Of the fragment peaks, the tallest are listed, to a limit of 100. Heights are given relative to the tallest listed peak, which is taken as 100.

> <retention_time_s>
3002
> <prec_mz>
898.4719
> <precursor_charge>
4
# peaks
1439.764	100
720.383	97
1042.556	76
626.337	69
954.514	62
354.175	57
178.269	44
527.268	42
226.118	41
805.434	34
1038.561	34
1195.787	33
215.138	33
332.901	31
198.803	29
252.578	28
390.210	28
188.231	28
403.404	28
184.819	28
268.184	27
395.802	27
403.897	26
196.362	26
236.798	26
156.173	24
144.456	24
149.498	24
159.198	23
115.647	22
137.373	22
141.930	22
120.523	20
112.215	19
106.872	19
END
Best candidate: LEGEFKQPIPASSMPQQIGIPTSSLTQVVHSAGR
Confidence: low
Fragment ions:
ion	m/z
y4+	390.210
y5+	527.268
y6+	626.337
y9+	954.514
y14+	1439.764
y14++	720.383
y16++	805.434
y20++	1038.561
b9+	1042.556
a2+	215.138
internal QP	226.118
internal PQQ	354.175

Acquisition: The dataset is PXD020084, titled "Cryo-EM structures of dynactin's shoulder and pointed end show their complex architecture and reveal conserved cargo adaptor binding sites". Sample organism: Homo sapiens. Proteolysis was carried out with trypsin. What were the spectra measured on? Orbitrap Fusion Lumos.